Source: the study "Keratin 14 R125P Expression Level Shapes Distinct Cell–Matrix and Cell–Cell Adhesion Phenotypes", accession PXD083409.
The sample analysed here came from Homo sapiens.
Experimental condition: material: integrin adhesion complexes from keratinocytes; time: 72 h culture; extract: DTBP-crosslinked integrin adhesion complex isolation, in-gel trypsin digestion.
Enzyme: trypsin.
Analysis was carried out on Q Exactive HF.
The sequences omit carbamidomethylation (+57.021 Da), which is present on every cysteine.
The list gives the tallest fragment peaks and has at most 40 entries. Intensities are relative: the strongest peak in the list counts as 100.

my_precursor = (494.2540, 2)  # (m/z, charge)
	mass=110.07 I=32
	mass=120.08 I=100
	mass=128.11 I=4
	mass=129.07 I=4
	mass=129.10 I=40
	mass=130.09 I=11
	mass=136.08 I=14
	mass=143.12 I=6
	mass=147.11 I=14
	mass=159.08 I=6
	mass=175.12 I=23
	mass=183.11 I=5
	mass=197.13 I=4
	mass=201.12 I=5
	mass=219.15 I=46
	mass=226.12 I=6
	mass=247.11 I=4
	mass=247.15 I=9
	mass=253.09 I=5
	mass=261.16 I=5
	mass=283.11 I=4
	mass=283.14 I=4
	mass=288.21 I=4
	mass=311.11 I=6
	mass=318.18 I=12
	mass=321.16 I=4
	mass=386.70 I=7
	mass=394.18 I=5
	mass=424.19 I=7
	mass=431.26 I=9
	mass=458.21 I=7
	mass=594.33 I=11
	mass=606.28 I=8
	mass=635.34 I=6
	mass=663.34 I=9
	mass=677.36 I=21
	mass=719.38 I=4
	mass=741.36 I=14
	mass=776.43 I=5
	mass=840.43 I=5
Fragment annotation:
y1 +K 147.11
y2 +N 261.16
y3 +G 318.18
y4 +L 431.26
y5 +Y 594.33
y6 +M[Oxidation] 741.36
y7 +V 840.43
b2 +FV 247.15
b3 +M[Oxidation] 394.18
y1-H2O 129.10
y1-NH3 130.09
y6-CH4SO 677.36
y7-CH4SO 776.43
a2 219.15
internal VM[Oxidation] 247.11
internal M[Oxidation]Y-CO 283.11
internal M[Oxidation]Y 311.11
internal M[Oxidation]YL 424.19
Imm-F 120.08
Imm-Y 136.08
Candidate peptides: {"FVM[Oxidation]YLGNK": "99%"}
Elemental formula: C46H70N10O12S
Calculated monoisotopic mass: 986.4895 Da
Intensity explained: 69%
Bonds covered: 7 of 7
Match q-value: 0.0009
From protein: Laminin subunit alpha-3 (LAMA3, Q16787)
Location: 2435-2442
Taxon: Homo sapiens
Measured neutral mass: 986.493 Da
Specificity: one end was not made by the enzyme
Order taken from the database: none